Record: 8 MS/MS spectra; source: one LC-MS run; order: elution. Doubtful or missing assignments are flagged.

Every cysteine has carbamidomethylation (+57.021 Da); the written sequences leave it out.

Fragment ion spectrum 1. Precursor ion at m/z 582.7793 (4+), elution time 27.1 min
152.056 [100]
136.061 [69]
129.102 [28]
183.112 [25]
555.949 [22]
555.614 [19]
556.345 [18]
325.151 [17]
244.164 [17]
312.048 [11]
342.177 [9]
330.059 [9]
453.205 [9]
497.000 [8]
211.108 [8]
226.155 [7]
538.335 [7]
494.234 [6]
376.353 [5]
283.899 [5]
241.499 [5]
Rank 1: (-17.03)-QVNQISGAHNTSDKQT(+79.97)PSKPK
Conf.: 55%
Other possibilities: (-17.03)-QVNQIS(+79.97)GAHNTSDKQTPSKPK (prob. 10%); (-17.03)-QVNQISGAHNTS(+79.97)DKQTPSKPK (prob. 10%); (-17.03)-QVNQISGAHNT(+79.97)SDKQTPSKPK (prob. 5%)
The peaks do not settle the modification site.
Precursor neutral mass: 2327.088 Da
Identified fragments, assuming the first: 129.102 y1-H2O | 183.112 a2 | 556.345 y5 | 325.151 b3 | 244.164 y2 | 342.177 internal-VNQ | 453.205 b4 | 211.108 b2 | 226.155 y2-H2O | 538.335 y5-H2O

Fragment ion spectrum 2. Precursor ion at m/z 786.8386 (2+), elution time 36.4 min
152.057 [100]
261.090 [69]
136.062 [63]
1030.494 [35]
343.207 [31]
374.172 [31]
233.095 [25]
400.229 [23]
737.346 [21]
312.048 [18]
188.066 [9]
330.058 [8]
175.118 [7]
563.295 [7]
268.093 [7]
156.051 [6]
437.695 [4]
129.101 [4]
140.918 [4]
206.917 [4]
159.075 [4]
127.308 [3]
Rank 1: MELAGSNTTASS(+79.97)PAR
Conf.: 55%
Other possibilities: MELAGSNTTAS(+79.97)SPAR (prob. 10%); MELAGS(+79.97)NTTASSPAR (prob. 10%); MELAGSNTT(+79.97)ASSPAR (prob. 5%)
The peaks do not settle the modification site.
Precursor neutral mass: 1571.663 Da
Identified fragments, assuming the first: 261.090 b2 | 1030.494 y11-H3PO4 | 343.207 y3 | 374.172 b3 | 233.095 a2 | 175.118 y1 | 159.075 internal-AS

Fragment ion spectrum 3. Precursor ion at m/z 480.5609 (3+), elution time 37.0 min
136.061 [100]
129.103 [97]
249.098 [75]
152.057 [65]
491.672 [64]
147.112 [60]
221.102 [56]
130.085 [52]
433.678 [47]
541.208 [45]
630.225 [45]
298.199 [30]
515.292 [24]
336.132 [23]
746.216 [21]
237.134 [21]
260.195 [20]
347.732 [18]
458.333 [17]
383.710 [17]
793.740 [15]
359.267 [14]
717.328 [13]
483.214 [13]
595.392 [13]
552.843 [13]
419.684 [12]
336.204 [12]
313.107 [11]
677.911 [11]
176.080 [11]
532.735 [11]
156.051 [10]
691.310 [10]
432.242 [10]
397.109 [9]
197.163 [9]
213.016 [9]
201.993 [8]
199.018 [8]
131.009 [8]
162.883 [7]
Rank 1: (-17.03)-QHSS(+79.97)QDVHVVLK
Conf.: 90%
Other possibilities: (-17.03)-QHS(+79.97)SQDVHVVLK (prob. 5%)
The peaks do not settle the modification site.
Modifications: cyclisation to pyroglutamate on the N-terminus and phosphorylation on S4; Error: +0.2 ppm; Precursor neutral mass: 1438.661 Da
Identified fragments, assuming the first: 129.103 y1-H2O | 249.098 b2 | 491.672 b8^2 | 147.112 y1 | 221.102 a2 | 130.085 y1-NH3 | 541.208 b9^2 | 298.199 y5^2 | 336.132 b3 | 746.216 b6 | 237.134 internal-VH | 260.195 y2 | 347.732 y6^2 | 458.333 y4 | 359.267 y3 | 595.392 y5 | 336.204 internal-VHV

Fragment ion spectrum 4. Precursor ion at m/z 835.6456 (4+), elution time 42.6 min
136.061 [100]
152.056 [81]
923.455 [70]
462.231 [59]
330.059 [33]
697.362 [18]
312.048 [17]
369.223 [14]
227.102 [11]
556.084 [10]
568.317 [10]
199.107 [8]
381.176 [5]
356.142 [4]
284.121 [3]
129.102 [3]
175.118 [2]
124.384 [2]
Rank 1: GTEPS(+79.97)PGGTPQPSRPVSPAGPPEGVPEEAQPPR
Conf.: 20%
Other possibilities: GTEPSPGGTPQPSRPVS(+79.97)PAGPPEGVPEEAQPPR (prob. 20%); GTEPSPGGT(+79.97)PQPSRPVSPAGPPEGVPEEAQPPR (prob. 10%)
The peaks do not settle the modification site.
Precursor neutral mass: 3338.553 Da
Identified fragments, assuming the first: 923.455 y8 | 462.231 y8^2 | 697.362 y6 | 369.223 y3 | 568.317 y5 | 381.176 internal-GPPE | 356.142 internal-PEE | 284.121 internal-PEG | 175.118 y1

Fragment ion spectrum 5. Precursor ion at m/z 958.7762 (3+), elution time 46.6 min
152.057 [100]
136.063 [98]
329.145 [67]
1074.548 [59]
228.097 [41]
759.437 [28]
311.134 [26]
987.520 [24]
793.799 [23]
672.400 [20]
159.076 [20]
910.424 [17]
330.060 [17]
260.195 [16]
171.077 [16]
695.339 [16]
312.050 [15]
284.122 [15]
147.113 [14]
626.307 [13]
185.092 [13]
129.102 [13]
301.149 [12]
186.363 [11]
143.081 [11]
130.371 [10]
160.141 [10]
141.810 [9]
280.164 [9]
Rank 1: TGS(+79.97)TPSIASTHSELSTYSNNSGNAAVIK
Conf.: 20%
Other possibilities: TGSTPSIASTHSELS(+79.97)TYSNNSGNAAVIK (prob. 15%); TGSTPSIASTHS(+79.97)ELSTYSNNSGNAAVIK (prob. 15%); TGST(+79.97)PSIASTHSELSTYSNNSGNAAVIK (prob. 10%)
The peaks do not settle the modification site.
Precursor neutral mass: 2873.307 Da
Identified fragments, assuming the first: 329.145 b4-H3PO4 | 1074.548 y11 | 228.097 b3-H3PO4 | 759.437 y8 | 987.520 y10 | 672.400 y7 | 159.076 b2 | 260.195 y2 | 147.113 y1 | 626.307 b7-H3PO4 | 185.092 internal-PS | 129.102 y1-H2O | 143.081 internal-AA

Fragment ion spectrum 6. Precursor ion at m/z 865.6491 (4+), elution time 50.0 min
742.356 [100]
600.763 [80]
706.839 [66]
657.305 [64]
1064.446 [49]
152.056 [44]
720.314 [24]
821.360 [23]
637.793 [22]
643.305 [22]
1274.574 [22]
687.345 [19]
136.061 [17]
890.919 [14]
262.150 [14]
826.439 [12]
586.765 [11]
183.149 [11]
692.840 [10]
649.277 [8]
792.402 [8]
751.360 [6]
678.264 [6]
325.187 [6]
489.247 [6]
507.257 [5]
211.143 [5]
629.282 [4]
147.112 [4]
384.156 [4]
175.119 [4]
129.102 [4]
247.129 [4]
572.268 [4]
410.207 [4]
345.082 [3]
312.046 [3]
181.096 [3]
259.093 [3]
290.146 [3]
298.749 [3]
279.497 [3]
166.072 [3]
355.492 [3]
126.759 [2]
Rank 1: APVS(+79.97)STESVIQSNTPTPPPSQPLNETAEEESR
Conf.: 20%
Other possibilities: APVSSTESVIQSNT(+79.97)PTPPPSQPLNETAEEESR (prob. 15%); APVSS(+79.97)TESVIQSNTPTPPPSQPLNETAEEESR (prob. 15%); APVSSTES(+79.97)VIQSNTPTPPPSQPLNETAEEESR (prob. 15%)
The peaks do not settle the modification site.
Precursor neutral mass: 3458.567 Da
Identified fragments, assuming the first: 1064.446 y9 | 720.314 y6 | 821.360 y7 | 637.793 y11^2 | 1274.574 y11 | 890.919 y16^2 | 262.150 y2 | 649.277 y5 | 325.187 internal-PLN | 507.257 internal-PPPSQ | 629.282 y11-NH3^2 | 175.119 y1

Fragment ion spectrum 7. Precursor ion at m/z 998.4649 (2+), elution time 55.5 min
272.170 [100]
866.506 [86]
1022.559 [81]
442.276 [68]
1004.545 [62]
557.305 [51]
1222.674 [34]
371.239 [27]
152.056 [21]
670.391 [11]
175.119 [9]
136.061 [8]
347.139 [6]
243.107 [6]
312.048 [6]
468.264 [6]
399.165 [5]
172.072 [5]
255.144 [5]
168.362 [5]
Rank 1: AGMSSNQSISS(+79.97)PVLDAVPR
Conf.: 90%
Other possibilities: AGMSSNQSIS(+79.97)SPVLDAVPR (prob. 10%)
The peaks do not settle the modification site.
Modifications: phosphorylation on S11; Error: +1.0 ppm; Precursor neutral mass: 1994.915 Da
Identified fragments, assuming the first: 272.170 y2 | 866.506 y8 | 1022.559 y10-H3PO4 | 442.276 y4 | 557.305 y5 | 1222.674 y12-H3PO4 | 371.239 y3 | 670.391 y6 | 175.119 y1 | 347.139 b4 | 243.107 internal-NQ | 468.264 y9-H3PO4^2 | 255.144 y2-NH3

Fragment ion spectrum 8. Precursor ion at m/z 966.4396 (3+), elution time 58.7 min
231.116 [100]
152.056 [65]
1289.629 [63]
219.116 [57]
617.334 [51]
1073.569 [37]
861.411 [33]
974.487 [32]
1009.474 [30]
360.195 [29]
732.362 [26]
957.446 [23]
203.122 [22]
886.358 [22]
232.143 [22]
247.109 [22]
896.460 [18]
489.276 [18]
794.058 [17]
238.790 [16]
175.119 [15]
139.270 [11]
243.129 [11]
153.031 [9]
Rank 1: MVIQGPSS(+79.97)PQGEAM(+15.99)VTDVLEDQKEGR
Conf.: 65%
Other possibilities: MVIQGPS(+79.97)SPQGEAM(+15.99)VTDVLEDQKEGR (prob. 15%); M(+15.99)VIQGPS(+79.97)SPQGEAMVTDVLEDQKEGR (prob. 10%)
The peaks do not settle the modification site.
Precursor neutral mass: 2896.297 Da
Identified fragments, assuming the first: 231.116 b2 | 1289.629 y11 | 219.116 internal-M(+15.99)V-CO | 617.334 y5 | 1073.569 y9 | 861.411 y7 | 974.487 y8 | 1009.474 y18^2 | 732.362 y6 | 203.122 a2 | 232.143 y2 | 247.109 internal-M(+15.99)V | 489.276 y4 | 175.119 y1

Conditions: Organism(s): Homo sapiens. Sample details: material: cancer cell line. enzyme=trypsin. Instrument for these spectra: Q Exactive Plus.